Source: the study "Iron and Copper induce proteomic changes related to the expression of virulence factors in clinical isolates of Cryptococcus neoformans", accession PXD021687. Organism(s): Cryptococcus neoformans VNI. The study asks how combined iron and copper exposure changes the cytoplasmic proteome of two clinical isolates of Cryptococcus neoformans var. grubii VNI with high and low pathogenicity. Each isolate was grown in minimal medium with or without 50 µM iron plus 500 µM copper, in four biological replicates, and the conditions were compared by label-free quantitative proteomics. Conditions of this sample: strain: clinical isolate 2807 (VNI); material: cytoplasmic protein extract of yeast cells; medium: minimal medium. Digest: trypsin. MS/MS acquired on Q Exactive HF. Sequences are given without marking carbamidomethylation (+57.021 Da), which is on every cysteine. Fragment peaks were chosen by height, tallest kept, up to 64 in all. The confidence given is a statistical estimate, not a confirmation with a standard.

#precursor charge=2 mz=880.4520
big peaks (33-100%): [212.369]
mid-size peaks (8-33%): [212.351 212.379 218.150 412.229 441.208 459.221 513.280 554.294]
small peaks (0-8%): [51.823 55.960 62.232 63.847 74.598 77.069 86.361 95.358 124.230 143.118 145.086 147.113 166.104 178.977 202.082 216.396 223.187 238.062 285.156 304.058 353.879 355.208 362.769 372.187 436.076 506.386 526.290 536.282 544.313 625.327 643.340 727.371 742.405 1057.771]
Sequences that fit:
  GINSSIAVYQDVTGHAK	0.99
Modified residues: none
Monoisotopic mass: 1758.8901 Da
Precursor mass error: -0.3 ppm
Cleavages seen: 11 of 16
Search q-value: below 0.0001
From protein: Ketol-acid reductoisomerase, mitochondrial (CNAG_05725, J9VP67)
Position in protein: 214-230
Precursor neutral mass: 1758.889 Da
Fragment ions: {"143.118": "a2", "147.113": "y1", "218.150": "y2", "285.156": "b3", "355.208": "y3", "372.187": "b4", "412.229": "y4", "441.208": "b5-H2O", "459.221": "b5", "513.280": "y5", "554.294": "b6-H2O", "625.327": "b7-H2O", "643.340": "b7", "727.371": "y7", "742.405": "b8"}